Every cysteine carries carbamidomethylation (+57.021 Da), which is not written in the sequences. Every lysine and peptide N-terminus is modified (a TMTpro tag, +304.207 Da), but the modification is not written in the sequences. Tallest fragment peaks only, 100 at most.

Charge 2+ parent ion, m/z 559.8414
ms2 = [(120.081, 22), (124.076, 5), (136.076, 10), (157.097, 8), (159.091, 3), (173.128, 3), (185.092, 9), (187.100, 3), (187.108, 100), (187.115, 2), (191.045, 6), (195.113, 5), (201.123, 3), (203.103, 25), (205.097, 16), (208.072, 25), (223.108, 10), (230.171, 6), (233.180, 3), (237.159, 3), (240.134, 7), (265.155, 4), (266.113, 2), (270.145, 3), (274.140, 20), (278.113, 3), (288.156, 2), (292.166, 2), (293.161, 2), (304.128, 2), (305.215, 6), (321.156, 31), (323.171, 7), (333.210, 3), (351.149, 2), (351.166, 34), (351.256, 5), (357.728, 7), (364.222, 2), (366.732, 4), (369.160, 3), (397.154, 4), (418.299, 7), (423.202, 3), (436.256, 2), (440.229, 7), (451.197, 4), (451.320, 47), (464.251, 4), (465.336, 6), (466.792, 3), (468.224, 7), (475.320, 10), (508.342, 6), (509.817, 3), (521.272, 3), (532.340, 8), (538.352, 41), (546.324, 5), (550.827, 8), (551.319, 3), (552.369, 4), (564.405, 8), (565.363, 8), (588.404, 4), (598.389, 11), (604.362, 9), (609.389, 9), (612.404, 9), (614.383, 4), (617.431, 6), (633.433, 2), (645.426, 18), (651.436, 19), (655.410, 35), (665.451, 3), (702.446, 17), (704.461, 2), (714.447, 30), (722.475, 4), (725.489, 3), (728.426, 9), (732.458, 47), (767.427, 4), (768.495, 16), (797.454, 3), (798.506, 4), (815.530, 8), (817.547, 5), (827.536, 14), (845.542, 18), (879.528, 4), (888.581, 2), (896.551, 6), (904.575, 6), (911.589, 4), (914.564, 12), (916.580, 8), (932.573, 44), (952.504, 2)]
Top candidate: LGGLSISPA
Confidence: 99%
Also possible: none in contention
Modifications: only the fixed ones | Chemical formula: C44[13C]7H88N10[15N]2O15 | Calculated mass: 1117.6668 Da | Backbone bonds with an ion: 7 of 8 | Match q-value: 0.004 | Precursor neutral mass: 1117.668 Da | Cleavage: one end was not made by the enzyme
Fragment ions:
187.108 → y2
270.145 → internal-SIS-H2O
274.140 → y3
288.156 → internal-SIS
305.215 → tag ion
418.299 → b1
475.320 → b2
532.340 → b3
617.431 → a4
645.426 → b4
704.461 → a5
714.447 → b5-H2O
732.458 → b5
817.547 → a6
827.536 → b6-H2O
845.542 → b6
904.575 → a7
914.564 → b7-H2O
932.573 → b7

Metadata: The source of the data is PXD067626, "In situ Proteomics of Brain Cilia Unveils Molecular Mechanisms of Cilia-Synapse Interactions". Sample source (organism): Mus musculus. Sample conditions: extract: streptavidin-enriched biotinylated proteins; fraction: fraction 8. Proteins were cut into peptides with trypsin. Fragmentation | HCD.